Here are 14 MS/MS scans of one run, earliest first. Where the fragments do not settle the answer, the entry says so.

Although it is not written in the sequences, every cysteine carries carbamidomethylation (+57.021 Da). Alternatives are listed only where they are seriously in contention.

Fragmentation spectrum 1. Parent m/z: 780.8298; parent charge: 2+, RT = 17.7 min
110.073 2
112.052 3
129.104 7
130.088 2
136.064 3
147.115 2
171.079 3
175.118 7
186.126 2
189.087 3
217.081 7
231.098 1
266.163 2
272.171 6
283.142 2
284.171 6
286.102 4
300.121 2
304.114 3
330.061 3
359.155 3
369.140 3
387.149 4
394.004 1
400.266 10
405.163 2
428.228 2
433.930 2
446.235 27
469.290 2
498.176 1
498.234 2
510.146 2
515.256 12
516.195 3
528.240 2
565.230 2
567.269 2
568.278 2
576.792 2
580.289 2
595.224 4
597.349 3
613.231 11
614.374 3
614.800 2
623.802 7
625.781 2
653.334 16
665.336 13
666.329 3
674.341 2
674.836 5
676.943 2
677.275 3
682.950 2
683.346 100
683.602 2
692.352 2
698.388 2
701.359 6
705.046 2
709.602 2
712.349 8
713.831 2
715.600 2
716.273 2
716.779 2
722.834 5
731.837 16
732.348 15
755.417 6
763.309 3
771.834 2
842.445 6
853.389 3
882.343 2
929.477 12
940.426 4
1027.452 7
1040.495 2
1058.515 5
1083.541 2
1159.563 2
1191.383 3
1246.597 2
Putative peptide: TDSTESSGTQS(ph)PKR, probability 99%
Peak labels: 175.118 -> y1, 189.087 -> a2, 217.081 -> b2, 286.102 -> b3-H2O, 304.114 -> b3, 387.149 -> b4-H2O, 400.266 -> y3, 405.163 -> b4, 469.290 -> y4-H3PO4, 516.195 -> b5-H2O, 567.269 -> y4, 580.289 -> y11-H3PO4^2+, 597.349 -> y5-H3PO4, 623.802 -> y12-H3PO4^2+, 698.388 -> y6-H3PO4, 731.837 -> p-H3PO4^2+, 755.417 -> y7-H3PO4, 842.445 -> y8-H3PO4, 853.389 -> y7, 929.477 -> y9-H3PO4, 940.426 -> y8, 1027.452 -> y9, 1058.515 -> y10-H3PO4, 1159.563 -> y11-H3PO4, 1246.597 -> y12-H3PO4

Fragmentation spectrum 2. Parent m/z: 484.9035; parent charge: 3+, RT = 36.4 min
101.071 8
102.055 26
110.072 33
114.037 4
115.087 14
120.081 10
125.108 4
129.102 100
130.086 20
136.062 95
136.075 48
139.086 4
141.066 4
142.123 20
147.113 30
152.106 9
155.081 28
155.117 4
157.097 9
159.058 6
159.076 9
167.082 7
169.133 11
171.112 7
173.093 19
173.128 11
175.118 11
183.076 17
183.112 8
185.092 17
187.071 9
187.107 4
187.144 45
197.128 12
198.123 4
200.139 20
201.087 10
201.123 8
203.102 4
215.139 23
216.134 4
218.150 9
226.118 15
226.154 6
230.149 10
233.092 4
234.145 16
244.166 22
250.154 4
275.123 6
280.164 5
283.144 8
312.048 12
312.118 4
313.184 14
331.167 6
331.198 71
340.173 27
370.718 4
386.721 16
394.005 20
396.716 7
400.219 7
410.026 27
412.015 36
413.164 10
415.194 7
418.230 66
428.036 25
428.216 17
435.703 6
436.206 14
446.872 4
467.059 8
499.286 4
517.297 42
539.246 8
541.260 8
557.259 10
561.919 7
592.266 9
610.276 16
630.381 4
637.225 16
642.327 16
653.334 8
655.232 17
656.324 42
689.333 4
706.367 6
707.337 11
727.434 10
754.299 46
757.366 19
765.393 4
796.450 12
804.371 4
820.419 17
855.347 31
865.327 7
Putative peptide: EAETKS(ph)PLVSPSK, probability 90%; else EAET(ph)KSPLVSPSK, probability 10%
The doubt is over which residue is modified.
Peak labels (top candidate): 102.055 -> a1, 129.102 -> y1-H2O, 130.086 -> y1-NH3, 147.113 -> y1, 157.097 -> y3-H2O^2+, 173.093 -> a2, 183.076 -> b2-H2O, 201.087 -> b2, 216.134 -> y2-H2O, 234.145 -> y2, 312.118 -> b3-H2O, 313.184 -> y3-H2O, 331.198 -> y3, 400.219 -> y4-H2O, 413.164 -> b4-H2O, 418.230 -> y4, 499.286 -> y5-H2O, 517.297 -> y5, 541.260 -> b5-H2O, 630.381 -> y6, 727.434 -> y7, 796.450 -> y8-H3PO4

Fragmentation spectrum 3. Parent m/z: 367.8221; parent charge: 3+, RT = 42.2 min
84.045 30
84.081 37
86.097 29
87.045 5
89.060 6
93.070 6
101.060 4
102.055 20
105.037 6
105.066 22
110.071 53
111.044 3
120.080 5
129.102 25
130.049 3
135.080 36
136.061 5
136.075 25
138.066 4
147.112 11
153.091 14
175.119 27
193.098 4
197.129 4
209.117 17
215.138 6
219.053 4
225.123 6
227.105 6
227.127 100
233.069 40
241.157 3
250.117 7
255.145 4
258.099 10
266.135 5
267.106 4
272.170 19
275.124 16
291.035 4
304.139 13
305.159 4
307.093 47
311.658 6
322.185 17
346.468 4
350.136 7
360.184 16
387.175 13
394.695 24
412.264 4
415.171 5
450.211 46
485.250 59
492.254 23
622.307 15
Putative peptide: SQS(ph)PHYFR, probability 95%
Peak labels: 84.045 -> imm(Q-NH3), 110.071 -> imm(H), 120.080 -> imm(F), 136.075 -> imm(Y), 175.119 -> y1, 305.159 -> y2-NH3, 311.658 -> y4^2+, 322.185 -> y2, 360.184 -> y5^2+, 394.695 -> y6-H3PO4^2+, 485.250 -> y3, 622.307 -> y4

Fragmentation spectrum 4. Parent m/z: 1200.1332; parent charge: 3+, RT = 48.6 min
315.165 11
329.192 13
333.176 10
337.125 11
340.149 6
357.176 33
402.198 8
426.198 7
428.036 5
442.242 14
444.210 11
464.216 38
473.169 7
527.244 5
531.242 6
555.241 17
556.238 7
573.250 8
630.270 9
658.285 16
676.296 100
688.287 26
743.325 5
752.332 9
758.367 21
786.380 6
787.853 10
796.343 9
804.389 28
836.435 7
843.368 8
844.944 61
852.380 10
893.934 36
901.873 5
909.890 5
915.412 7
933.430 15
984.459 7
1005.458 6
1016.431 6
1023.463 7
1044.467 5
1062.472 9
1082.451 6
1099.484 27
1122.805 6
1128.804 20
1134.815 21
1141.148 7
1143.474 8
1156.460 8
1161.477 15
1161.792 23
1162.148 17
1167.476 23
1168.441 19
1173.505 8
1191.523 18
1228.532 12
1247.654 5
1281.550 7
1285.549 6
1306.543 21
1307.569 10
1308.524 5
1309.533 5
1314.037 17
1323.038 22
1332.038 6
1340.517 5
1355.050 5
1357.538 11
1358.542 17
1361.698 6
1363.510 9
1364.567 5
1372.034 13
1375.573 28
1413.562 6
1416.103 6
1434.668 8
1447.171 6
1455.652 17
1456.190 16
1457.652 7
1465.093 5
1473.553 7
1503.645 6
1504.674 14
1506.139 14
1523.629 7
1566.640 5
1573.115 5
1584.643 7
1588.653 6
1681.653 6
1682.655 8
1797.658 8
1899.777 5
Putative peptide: NLESEGKPEDEGS(ph)TEDEAKS(ph)DEEEKPDMEGK, probability 65%; else NLESEGKPEDEGST(ph)EDEAKS(ph)DEEEKPDMEGK, probability 35%
The doubt is over which residue is modified.
Peak labels (top candidate): 315.165 -> y3-H2O, 333.176 -> y3, 340.149 -> b3-NH3, 357.176 -> b3, 402.198 -> int. SEGK, 426.198 -> b4-H2O, 444.210 -> b4, 464.216 -> y4, 473.169 -> int. PDME, 555.241 -> b5-H2O, 573.250 -> b5, 630.270 -> b6, 658.285 -> y6-H2O, 676.296 -> y6, 688.287 -> y12-H3PO4^2+, 752.332 -> y13-H3PO4^2+, 758.367 -> b7, 786.380 -> y7-H2O, 787.853 -> y14-H3PO4^2+, 804.389 -> y7, 852.380 -> y15-H3PO4^2+, 909.890 -> y16-H3PO4^2+, 915.412 -> y8-H2O, 933.430 -> y8, 984.459 -> b9, 1044.467 -> y9-H2O, 1062.472 -> y9, 1082.451 -> b10-NH3, 1099.484 -> b10, 1167.476 -> p-H3PO4^3+, 1173.505 -> y10-H2O, 1191.523 -> y10, 1228.532 -> b11, 1285.549 -> b12, 1306.543 -> y11, 1372.034 -> y24-H3PO4^2+, 1375.573 -> y12-H3PO4, 1473.553 -> y12, 1503.645 -> y13-H3PO4, 1584.643 -> b15-H3PO4, 1682.655 -> b15, 1797.658 -> b16, 1899.777 -> b18-H3PO4

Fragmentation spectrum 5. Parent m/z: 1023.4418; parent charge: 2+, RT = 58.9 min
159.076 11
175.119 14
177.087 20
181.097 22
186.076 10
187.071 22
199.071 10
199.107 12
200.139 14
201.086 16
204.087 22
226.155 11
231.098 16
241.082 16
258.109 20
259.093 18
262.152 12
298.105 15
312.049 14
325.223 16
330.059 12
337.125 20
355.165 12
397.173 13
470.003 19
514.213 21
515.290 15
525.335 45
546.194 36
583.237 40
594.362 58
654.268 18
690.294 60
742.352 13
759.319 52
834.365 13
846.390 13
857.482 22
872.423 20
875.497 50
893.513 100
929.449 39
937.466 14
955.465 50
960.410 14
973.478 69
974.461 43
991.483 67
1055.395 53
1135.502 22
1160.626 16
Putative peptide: KPVTVS(ph)PTTPTS(ph)PTEGEAS, probability 85%
Peak labels: 159.076 -> y2-H2O, 177.087 -> y2, 181.097 -> int. PT-H2O, 187.071 -> int. EG, 199.107 -> int. PT, 201.086 -> int. EA, 226.155 -> b2, 231.098 -> int. TE, 258.109 -> int. GEA, 325.223 -> b3, 514.213 -> int. PTEGE, 525.335 -> b5, 594.362 -> b6-H3PO4, 690.294 -> y7, 759.319 -> y8-H3PO4, 872.423 -> b8-H2O, 893.513 -> b9-H3PO4, 973.478 -> b9-H2O, 991.483 -> b9, 1055.395 -> y10

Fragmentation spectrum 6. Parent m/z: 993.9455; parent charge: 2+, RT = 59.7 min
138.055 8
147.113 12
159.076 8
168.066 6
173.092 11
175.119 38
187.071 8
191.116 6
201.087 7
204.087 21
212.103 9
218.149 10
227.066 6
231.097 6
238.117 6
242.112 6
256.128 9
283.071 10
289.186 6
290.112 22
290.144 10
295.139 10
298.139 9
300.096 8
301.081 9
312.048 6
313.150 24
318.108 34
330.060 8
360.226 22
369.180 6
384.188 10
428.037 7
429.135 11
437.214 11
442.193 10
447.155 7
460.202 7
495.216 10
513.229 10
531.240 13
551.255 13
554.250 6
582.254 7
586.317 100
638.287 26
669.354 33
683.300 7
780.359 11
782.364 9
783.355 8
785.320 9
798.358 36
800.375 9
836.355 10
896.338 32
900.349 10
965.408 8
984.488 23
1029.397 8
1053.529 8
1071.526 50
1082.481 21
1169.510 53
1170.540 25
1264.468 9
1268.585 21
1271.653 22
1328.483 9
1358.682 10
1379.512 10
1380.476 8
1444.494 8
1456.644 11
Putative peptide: ASATAESTVSSVET(ph)PEAAAK, probability 98%
Peak labels: 147.113 -> y1, 159.076 -> b2, 173.092 -> int. AT, 201.087 -> int. AE, 212.103 -> b3-H2O, 218.149 -> y2, 289.186 -> y3, 298.139 -> int. PEA, 313.150 -> b4-H2O, 360.226 -> y4, 384.188 -> b5-H2O, 513.229 -> b6-H2O, 531.240 -> b6, 586.317 -> y6, 669.354 -> y7-H3PO4, 800.375 -> b9-H2O, 984.488 -> y10-H3PO4, 1071.526 -> y11-H3PO4, 1082.481 -> y10, 1169.510 -> y11, 1268.585 -> y12, 1271.653 -> y13-H3PO4, 1358.682 -> y14-H3PO4, 1456.644 -> y14

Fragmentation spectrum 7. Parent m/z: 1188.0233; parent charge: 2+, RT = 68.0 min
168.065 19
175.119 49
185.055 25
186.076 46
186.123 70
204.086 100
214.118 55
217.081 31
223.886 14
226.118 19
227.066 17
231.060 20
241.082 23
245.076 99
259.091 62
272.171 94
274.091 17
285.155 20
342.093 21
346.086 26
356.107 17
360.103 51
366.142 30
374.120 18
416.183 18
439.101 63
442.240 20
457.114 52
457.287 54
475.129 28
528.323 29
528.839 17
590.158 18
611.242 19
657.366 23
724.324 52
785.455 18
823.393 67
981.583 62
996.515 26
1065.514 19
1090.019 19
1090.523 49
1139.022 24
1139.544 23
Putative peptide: TDHGAEIVYKS(ph)PVVSGDTS(ph)PR, probability 85%
Peak labels: 175.119 -> y1, 217.081 -> b2, 272.171 -> y2, 442.240 -> y4-H3PO4, 611.242 -> b6, 724.324 -> b7, 823.393 -> b8, 996.515 -> y10-H3PO4, 1139.022 -> p-H3PO4^2+

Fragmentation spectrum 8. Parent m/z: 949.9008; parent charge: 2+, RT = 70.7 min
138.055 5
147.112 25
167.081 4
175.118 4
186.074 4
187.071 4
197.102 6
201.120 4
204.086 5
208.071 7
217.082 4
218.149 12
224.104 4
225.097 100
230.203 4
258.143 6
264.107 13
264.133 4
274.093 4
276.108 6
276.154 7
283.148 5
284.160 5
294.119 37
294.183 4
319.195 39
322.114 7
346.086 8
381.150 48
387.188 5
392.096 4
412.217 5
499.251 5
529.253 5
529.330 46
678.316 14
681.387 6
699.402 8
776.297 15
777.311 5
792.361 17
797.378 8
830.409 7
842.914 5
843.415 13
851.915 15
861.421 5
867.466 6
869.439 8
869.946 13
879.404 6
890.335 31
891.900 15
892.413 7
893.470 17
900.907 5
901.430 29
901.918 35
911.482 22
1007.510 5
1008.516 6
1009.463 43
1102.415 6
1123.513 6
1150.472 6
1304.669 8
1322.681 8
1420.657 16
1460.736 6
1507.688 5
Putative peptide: SHS(ph)SPSLNPDTS(ph)PITAK, probability 85%; else SHS(ph)SPSLNPDT(ph)SPITAK, probability 10%
The doubt is over which residue is modified.
Peak labels (top candidate): 147.112 -> y1, 197.102 -> a2, 201.120 -> y2-NH3, 217.082 -> int. DT, 218.149 -> y2, 225.097 -> b2, 294.119 -> b3-H3PO4, 319.195 -> y3, 381.150 -> b4-H3PO4, 392.096 -> b3, 412.217 -> int. PSLN, 529.330 -> y5, 678.316 -> b7-H3PO4, 699.402 -> y7-H3PO4, 776.297 -> b7, 792.361 -> b8-H3PO4, 797.378 -> y7, 890.335 -> b8, 900.907 -> p-H3PO4^2+, 911.482 -> y9-H3PO4, 1009.463 -> y9, 1102.415 -> b10, 1123.513 -> y10, 1322.681 -> y13-H3PO4, 1420.657 -> y13, 1507.688 -> y14

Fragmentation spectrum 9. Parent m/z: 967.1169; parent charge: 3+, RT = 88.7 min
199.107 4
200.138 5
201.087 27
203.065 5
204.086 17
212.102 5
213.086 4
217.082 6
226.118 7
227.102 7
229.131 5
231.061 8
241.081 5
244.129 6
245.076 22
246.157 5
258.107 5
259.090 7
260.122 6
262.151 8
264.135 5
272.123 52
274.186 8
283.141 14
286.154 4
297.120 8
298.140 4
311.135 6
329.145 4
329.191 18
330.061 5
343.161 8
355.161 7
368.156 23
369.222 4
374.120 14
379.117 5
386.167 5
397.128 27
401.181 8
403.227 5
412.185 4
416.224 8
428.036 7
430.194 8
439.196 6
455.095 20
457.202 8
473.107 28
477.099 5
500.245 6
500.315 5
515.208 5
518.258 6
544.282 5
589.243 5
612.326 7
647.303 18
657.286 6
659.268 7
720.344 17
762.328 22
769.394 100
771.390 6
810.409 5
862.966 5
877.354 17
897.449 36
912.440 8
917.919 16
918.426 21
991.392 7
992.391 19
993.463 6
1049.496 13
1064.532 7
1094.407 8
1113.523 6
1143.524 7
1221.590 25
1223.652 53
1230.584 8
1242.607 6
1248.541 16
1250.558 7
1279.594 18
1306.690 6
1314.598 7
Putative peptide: AAEAGGAEEQYGFLTT(ph)PTKQPGAQSPGR, probability 80%; else AAEAGGAEEQYGFLT(ph)TPTKQPGAQSPGR, probability 10%; else AAEAGGAEEQY(ph)GFLTTPTKQPGAQSPGR, probability 5%
The doubt is over which residue is modified.
Peak labels (top candidate): 226.118 -> int. PGA, 244.129 -> a3, 258.107 -> int. EAG, 264.135 -> y5-NH3^2+, 272.123 -> b3, 283.141 -> int. QPG, 329.145 -> int. AEAG, 329.191 -> y3, 343.161 -> b4, 416.224 -> y4, 439.196 -> b6-H2O, 457.202 -> b6, 544.282 -> y5, 612.326 -> y12^2+, 657.286 -> b8, 769.394 -> y8, 862.966 -> y17-H3PO4^2+, 897.449 -> y9, 993.463 -> y18^2+, 1113.523 -> y20-NH3^2+, 1223.652 -> y12, 1250.558 -> y23^2+, 1306.690 -> y13-H3PO4, 1314.598 -> y25^2+

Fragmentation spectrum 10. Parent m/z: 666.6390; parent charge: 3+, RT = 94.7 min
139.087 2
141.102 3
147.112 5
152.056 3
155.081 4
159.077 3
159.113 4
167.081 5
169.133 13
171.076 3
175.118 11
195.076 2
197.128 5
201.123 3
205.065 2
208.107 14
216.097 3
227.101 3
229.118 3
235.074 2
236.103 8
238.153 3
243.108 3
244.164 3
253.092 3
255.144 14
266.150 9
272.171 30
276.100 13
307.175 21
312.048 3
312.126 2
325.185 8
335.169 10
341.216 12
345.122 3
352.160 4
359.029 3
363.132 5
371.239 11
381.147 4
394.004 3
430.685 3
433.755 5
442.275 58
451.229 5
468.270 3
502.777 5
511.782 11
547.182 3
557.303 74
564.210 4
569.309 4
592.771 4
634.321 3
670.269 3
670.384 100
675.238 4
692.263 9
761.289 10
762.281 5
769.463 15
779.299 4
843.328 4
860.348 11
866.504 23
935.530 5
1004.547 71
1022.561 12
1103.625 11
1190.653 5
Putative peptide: AGM(ox)SSNQSVSS(ph)PVLDAVPR, probability 95%
Peak labels: 169.133 -> int. PV-CO, 175.118 -> y1, 197.128 -> int. PV, 201.123 -> int. LD-CO, 205.065 -> int. GM(ox), 216.097 -> int. QS, 229.118 -> int. LD, 235.074 -> int. M(ox)S, 243.108 -> int. NQ, 255.144 -> y2-NH3, 272.171 -> y2, 276.100 -> b3, 345.122 -> b4-H2O, 363.132 -> b4, 371.239 -> y3, 433.755 -> y8^2+, 442.275 -> y4, 468.270 -> y9-H3PO4^2+, 511.782 -> y10-H3PO4^2+, 547.182 -> b6-NH3, 557.303 -> y5, 564.210 -> b6, 670.384 -> y6, 675.238 -> b7-NH3, 692.263 -> b7, 761.289 -> b8-H2O, 762.281 -> b8-NH3, 769.463 -> y7, 779.299 -> b8, 860.348 -> b9-H2O, 866.504 -> y8, 935.530 -> y9-H3PO4, 1022.561 -> y10-H3PO4

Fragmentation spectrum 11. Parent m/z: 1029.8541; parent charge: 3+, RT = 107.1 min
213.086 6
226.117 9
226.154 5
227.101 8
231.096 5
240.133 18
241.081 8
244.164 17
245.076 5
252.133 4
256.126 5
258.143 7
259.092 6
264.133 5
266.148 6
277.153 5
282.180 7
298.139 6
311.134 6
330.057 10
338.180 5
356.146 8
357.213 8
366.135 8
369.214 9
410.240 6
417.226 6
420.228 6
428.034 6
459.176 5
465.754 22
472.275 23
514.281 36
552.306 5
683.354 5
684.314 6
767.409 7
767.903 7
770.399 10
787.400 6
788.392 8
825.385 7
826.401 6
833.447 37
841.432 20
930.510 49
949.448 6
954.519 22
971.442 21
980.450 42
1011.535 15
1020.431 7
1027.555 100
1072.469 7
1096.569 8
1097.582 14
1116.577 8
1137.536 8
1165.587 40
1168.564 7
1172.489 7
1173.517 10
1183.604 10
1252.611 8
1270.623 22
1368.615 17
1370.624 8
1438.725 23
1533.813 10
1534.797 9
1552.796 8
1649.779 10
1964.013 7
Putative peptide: LEKEQAAALGPASATPALSSS(ph)PPPPSTLYR, probability 80%; else LEKEQAAALGPASATPALSS(ph)SPPPPSTLYR, probability 5%
The doubt is over which residue is modified.
Peak labels (top candidate): 226.117 -> int. GPA, 240.133 -> int. EK-H2O, 256.126 -> int. PAS, 258.143 -> int. EK, 277.153 -> int. LY, 282.180 -> int. PAL, 338.180 -> y2, 369.214 -> int. PALS, 417.226 -> y7^2+, 465.754 -> y8^2+, 514.281 -> y9^2+, 552.306 -> y4, 770.399 -> b7, 825.385 -> y15^2+, 833.447 -> y7, 841.432 -> b8, 930.510 -> y8, 954.519 -> b9, 1011.535 -> b10, 1027.555 -> y9, 1096.569 -> y10-H3PO4, 1183.604 -> y11-H3PO4, 1270.623 -> y12-H3PO4, 1368.615 -> y12, 1438.725 -> b15, 1649.779 -> y15

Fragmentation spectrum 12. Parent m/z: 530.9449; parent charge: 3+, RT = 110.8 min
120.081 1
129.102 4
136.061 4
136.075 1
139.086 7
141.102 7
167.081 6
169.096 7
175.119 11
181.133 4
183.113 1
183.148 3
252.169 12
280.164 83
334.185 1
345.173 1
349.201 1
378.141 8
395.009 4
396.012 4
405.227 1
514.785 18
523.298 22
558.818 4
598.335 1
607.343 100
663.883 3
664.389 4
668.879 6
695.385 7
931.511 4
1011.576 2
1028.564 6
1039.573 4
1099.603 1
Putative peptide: S(ph)PLPAPPRPFLYR, probability 99%
Peak labels: 120.081 -> imm(F), 136.075 -> imm(Y), 141.102 -> int. PA-CO, 167.081 -> b2-H3PO4, 169.096 -> int. PA, 175.119 -> y1, 280.164 -> b3-H3PO4, 378.141 -> b3, 514.785 -> y8-NH3^2+, 523.298 -> y8^2+, 558.818 -> y9^2+, 598.335 -> y4, 607.343 -> y10^2+, 663.883 -> y11^2+, 664.389 -> y11^2+ iso1, 695.385 -> y5, 931.511 -> y7-NH3, 1028.564 -> y8-NH3, 1099.603 -> y9-NH3

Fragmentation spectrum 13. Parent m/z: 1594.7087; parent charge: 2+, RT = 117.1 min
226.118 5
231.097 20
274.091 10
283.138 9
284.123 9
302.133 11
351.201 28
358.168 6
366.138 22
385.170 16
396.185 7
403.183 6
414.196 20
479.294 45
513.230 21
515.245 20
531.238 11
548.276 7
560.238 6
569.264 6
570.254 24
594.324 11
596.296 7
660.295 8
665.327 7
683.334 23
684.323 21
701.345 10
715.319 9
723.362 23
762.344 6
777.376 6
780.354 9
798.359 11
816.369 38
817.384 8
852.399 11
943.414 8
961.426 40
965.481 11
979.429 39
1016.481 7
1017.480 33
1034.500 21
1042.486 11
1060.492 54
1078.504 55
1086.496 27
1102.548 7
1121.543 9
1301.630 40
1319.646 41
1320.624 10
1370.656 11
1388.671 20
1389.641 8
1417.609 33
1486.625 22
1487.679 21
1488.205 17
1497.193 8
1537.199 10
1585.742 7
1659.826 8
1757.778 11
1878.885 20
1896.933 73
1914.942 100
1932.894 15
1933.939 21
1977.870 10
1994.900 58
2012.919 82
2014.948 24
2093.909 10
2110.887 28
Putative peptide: TEATQGLDYVPSAGTIS(ph)PTSS(ph)LEEDKGFK, probability 80%; else TEATQGLDYVPSAGTIS(ph)PTS(ph)SLEEDKGFK, probability 15%
The doubt is over which residue is modified.
Peak labels (top candidate): 231.097 -> b2, 284.123 -> b3-H2O, 302.133 -> b3, 351.201 -> y3, 358.168 -> int. ATQG, 385.170 -> b4-H2O, 403.183 -> b4, 414.196 -> int. QGLD, 479.294 -> y4, 513.230 -> b5-H2O, 531.238 -> b5, 570.254 -> b6-H2O, 594.324 -> y5, 683.334 -> b7-H2O, 684.323 -> b7-NH3, 701.345 -> b7, 723.362 -> y6, 798.359 -> b8-H2O, 816.369 -> b8, 852.399 -> y7, 961.426 -> b9-H2O, 965.481 -> y8, 979.429 -> b9, 1034.500 -> y9-H3PO4, 1060.492 -> b10-H2O, 1078.504 -> b10, 1121.543 -> y10-H3PO4, 1319.646 -> y12-H3PO4, 1417.609 -> y12, 1486.625 -> y13-H3PO4, 1757.778 -> y16-H3PO4, 2012.919 -> y19-H3PO4, 2110.887 -> y19

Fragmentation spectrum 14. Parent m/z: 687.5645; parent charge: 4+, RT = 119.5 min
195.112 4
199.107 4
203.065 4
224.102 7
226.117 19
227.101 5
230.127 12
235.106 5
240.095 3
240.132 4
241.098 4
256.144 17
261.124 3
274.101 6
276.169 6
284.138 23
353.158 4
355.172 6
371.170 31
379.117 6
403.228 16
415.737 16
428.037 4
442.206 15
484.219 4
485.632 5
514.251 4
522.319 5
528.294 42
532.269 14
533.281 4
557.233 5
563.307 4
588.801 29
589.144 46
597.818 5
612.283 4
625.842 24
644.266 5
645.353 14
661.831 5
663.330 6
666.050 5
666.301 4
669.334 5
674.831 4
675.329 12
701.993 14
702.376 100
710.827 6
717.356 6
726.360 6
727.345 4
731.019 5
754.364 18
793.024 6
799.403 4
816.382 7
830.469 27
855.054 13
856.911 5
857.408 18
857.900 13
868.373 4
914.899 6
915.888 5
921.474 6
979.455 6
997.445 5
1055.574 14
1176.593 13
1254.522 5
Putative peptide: SPWASDFKDFQESS(ph)PQKGLEVER, probability 70%; else SPWASDFKDFQES(ph)SPQKGLEVER, probability 25%
The doubt is over which residue is modified.
Peak labels (top candidate): 203.065 -> int. SD, 226.117 -> int. PQ, 256.144 -> int. PW-CO, 274.101 -> int. ASD, 276.169 -> int. FK, 284.138 -> int. PW, 353.158 -> b3-H2O, 355.172 -> int. PWA, 371.170 -> b3, 403.228 -> y3, 415.737 -> y7^2+, 442.206 -> b4, 528.294 -> y9^2+, 532.269 -> y4, 557.233 -> int. PWASD, 644.266 -> b6, 645.353 -> y5, 701.993 -> y17^3+, 702.376 -> y6, 710.827 -> y12-H2O^2+, 793.024 -> y20^3+, 830.469 -> y7, 855.054 -> y21^3+, 914.899 -> y15^2+, 1055.574 -> y9

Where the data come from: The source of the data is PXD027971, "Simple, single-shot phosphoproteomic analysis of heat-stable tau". Species in the dataset: Macaca mulatta and Rattus norvegicus. Experimental condition: material: dorsolateral prefrontal cortex; time: 7 years of age; age group: young; extract: heat-stable fraction, TiO2 phosphopeptide enrichment. Proteolytic enzyme: trypsin. MS/MS acquired on Q Exactive.